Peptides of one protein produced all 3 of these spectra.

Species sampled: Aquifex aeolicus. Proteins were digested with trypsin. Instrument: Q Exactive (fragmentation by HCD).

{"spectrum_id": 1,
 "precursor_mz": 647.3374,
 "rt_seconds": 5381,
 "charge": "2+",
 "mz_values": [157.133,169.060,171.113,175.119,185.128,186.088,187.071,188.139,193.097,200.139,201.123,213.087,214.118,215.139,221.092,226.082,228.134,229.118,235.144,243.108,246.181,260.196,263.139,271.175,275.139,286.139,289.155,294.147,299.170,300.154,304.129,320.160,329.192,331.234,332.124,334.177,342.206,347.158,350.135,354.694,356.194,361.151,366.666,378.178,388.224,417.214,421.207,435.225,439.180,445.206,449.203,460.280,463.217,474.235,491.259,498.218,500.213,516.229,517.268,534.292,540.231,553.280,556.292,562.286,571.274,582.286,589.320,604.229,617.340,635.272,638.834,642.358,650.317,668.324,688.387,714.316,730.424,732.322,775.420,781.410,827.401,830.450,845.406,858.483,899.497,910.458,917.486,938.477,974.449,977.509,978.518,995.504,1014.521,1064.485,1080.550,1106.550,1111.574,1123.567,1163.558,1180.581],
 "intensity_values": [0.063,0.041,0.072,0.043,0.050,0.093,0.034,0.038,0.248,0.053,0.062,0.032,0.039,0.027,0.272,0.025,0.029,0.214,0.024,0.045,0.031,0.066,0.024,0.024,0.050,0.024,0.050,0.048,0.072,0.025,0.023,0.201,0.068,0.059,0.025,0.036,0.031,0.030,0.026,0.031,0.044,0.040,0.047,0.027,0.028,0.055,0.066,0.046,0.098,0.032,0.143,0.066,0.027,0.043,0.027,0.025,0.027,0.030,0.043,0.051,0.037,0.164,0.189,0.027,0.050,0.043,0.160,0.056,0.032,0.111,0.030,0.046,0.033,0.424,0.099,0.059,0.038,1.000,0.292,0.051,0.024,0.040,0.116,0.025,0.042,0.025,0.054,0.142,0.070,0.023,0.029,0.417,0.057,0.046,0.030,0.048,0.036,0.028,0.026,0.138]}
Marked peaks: 260.196: y2, 331.234: y3, 460.280: y4, 589.320: y5, 688.387: y6, 775.420: y7, 938.477: y8, 995.504: y9, 1123.567: y10, 562.286: y10++, 1180.581: y11, 171.113: b2, 299.170: b3, 356.194: b4, 1106.550: y10-NH3, 553.280: y10-H2O++, 1163.558: y11-NH3, 582.286: y11-NH3++, 271.175: a3, 243.108: int GQG
Putative peptide: LGQGYSVEEALK
Assignment confidence: high
Lower-ranked matches: nothing close

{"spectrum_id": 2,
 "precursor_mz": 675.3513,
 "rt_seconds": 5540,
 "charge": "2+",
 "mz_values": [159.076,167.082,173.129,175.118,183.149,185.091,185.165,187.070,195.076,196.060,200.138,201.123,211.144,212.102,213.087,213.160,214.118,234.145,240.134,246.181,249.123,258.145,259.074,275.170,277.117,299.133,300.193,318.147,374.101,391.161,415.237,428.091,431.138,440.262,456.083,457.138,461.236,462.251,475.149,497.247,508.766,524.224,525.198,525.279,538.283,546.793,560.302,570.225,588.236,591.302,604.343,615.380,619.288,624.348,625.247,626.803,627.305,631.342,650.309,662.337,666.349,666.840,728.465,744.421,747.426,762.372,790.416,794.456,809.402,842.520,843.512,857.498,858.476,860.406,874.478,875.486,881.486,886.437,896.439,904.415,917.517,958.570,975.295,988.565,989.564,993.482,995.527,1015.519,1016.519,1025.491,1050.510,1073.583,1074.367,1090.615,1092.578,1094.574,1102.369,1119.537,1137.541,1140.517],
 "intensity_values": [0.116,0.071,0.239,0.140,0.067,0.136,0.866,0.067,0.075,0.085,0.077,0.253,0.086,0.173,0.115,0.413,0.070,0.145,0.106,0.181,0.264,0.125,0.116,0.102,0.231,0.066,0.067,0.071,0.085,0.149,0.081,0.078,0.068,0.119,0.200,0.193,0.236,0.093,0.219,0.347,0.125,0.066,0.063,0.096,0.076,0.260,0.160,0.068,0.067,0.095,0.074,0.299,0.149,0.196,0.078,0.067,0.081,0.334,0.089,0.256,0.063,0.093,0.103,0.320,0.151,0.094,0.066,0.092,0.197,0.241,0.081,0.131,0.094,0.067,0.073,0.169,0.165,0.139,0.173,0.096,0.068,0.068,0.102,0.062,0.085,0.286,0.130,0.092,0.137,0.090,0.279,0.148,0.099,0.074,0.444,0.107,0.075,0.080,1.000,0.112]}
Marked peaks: 234.145: y2, 462.251: y4, 591.302: y5, 662.337: y6, 809.402: y7, 896.439: y8, 993.482: y9, 497.247: y9++, 1050.510: y10, 1137.541: y11, 213.160: b2, 300.193: b3, 1119.537: y11-H2O, 185.165: a2, 666.349: p-H2O++, 666.840: p-NH3++, 240.134: int LSG-H2O, 258.145: int LSG
Putative peptide: VLSGPSFAEEVSK
Assignment confidence: high
Lower-ranked matches: nothing close

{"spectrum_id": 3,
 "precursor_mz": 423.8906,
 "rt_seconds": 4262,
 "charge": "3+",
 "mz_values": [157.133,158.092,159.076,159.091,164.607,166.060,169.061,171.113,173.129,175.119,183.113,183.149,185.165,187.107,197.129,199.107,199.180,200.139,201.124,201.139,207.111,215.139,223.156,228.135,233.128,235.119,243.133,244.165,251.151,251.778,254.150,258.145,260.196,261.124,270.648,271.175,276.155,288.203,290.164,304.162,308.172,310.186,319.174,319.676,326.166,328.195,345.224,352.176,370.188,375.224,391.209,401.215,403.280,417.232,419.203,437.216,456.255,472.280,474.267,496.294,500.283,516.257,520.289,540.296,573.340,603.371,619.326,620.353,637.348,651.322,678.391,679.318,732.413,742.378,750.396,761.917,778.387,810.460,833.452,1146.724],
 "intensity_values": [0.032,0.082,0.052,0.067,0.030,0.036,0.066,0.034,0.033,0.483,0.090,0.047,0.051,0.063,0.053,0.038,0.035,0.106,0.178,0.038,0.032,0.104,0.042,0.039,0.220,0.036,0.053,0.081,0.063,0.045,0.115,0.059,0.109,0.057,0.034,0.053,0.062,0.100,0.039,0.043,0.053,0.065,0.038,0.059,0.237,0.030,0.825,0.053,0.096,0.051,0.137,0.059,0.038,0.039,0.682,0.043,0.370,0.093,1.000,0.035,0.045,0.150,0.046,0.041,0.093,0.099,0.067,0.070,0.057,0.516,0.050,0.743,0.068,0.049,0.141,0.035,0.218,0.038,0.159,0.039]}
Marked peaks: 175.119: y1, 288.203: y2, 345.224: y3, 474.267: y4, 573.340: y5, 833.452: y7, 417.232: y7++, 437.216: b4, 158.092: y1-NH3, 271.175: y2-NH3, 328.195: y3-NH3, 456.255: y4-H2O, 169.061: b2-H2O, 419.203: b4-H2O, 516.257: b5-H2O, 679.318: b6-H2O, 778.387: b7-H2O, 159.076: a2, 171.113: int GI, 223.156: int IH-CO, 233.128: int PY-CO, 235.119: int HP, 251.151: int IH, 261.124: int PY, 308.172: int GIH
Putative peptide: EGIHPYVEGIR
Assignment confidence: high
Lower-ranked matches: nothing close

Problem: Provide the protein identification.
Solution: Glycerol-3-phosphate dehydrogenase [NAD(P)+] (gpsA, O67555).

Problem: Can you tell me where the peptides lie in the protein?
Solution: EGIHPYVEGIR (42-52), VLSGPSFAEEVSK (124-136), LGQGYSVEEALK (254-265).

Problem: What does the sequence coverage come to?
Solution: 11% of the sequence (36 out of 324 residues).